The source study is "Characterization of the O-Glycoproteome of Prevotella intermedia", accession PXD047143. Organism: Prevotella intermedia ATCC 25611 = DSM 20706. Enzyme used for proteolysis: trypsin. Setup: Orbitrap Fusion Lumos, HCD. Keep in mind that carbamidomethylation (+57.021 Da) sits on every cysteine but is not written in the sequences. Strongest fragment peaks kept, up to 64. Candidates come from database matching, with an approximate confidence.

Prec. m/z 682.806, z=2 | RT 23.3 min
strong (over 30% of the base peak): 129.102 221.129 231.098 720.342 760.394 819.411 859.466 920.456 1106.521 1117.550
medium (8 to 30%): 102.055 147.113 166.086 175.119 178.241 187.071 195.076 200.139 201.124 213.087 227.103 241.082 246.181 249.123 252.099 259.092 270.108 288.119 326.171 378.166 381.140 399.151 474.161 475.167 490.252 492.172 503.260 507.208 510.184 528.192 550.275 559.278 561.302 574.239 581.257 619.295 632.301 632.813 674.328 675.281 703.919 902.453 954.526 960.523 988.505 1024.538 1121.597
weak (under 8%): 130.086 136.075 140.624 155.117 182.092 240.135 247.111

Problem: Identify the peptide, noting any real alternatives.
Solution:
1) EEGETVTEEDVK - firm, 99%

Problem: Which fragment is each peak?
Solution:
y1 147.113
y2 246.181
y4 490.252
y5 619.295
y6 720.342
y7 819.411
y8 920.456
y10 1106.521
b2 259.092
y1-18 129.102
y1-17 130.086
y8-18 902.453
b2-18 241.082
b5-18 528.192
a1 102.055
a2 231.098
a3 288.119
TEED internal 475.167
Likely co-fragmented peptide: TFEEVKEEQAR (2+, m/z 683.33): y1 175.119, b2 249.123, b3 378.166, y4 503.260, b4 507.208, y5 632.301, y6 760.394, y7 859.466, y8 988.505, y9 1117.550